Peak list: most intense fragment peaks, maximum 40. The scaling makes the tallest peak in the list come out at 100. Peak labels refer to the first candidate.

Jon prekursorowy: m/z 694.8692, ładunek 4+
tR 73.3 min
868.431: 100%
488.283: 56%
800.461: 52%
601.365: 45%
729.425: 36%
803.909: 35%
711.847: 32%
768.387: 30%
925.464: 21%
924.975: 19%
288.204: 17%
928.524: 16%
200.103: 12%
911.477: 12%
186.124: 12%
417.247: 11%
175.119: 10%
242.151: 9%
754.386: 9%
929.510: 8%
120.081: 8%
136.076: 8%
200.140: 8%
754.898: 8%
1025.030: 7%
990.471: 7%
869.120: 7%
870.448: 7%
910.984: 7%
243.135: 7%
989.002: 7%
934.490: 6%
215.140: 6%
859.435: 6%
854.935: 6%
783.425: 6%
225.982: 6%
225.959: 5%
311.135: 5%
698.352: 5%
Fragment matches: 175.12 is y1 | 288.20 is y2 | 417.25 is y3 | 488.28 is y4 | 601.37 is y5 | 729.43 is y6 | 800.46 is y7 | 928.52 is y8 | 186.12 is b1 | 711.85 is b12^2 | 768.39 is b13^2 | 803.91 is b14^2 | 868.43 is b15^2 | 924.98 is b16^2 | 989.00 is b17^2 | 200.10 is int. QA | 215.14 is int. IE-28 | 242.15 is int. QI | 243.14 is int. IE
Sequences that fit: {"(+57.02)-KIEGDVTEIHDQIAELQAQIAELR": "medium", "K(+57.02)IEGDVTEIHDQIAELQAQIAELR": "very low"}
The peaks do not settle the modification site.
Precursor neutral mass: 2775.448 Da

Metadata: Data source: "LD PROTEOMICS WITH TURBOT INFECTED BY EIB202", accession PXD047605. Sample origin: Scophthalmus maximus. Liver homogenised in sucrose buffer, lipid droplets purified by ultracentrifugation and washing, proteins extracted; 4D label-free LC-MS/MS on Q Exactive HF. The protein sample was treated with trypsin for digestion. Measured on Q Exactive HF (HCD).